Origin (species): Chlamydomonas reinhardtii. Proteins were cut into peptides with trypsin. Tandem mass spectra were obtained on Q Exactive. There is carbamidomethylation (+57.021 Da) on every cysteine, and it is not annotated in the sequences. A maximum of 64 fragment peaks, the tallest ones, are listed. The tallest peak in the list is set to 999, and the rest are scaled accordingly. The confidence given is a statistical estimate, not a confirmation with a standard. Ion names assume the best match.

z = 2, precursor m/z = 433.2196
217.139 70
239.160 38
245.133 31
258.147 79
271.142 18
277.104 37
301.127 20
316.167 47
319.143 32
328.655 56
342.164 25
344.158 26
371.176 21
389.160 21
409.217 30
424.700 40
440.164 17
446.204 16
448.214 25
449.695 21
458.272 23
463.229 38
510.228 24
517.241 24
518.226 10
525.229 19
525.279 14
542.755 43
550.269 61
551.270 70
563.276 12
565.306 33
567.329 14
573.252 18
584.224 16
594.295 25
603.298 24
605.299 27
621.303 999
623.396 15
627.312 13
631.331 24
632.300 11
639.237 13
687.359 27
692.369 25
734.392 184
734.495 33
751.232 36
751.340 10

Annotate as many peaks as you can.
463.229	y4
550.269	y5
621.303	y6
734.392	y7
245.133	b2
316.167	b3
258.147	y2-NH3
446.204	y4-NH3
603.298	y6-H2O
573.252	b6-H2O
217.139	a2
424.700	parent-NH3 2+

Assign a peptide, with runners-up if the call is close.
MIASGMQK (high)

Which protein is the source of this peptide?
Malic enzyme (CHLRE_06g268750v5, A0A2K3DN65), residues 377 to 384.

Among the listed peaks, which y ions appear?
y4, y5, y6 and y7.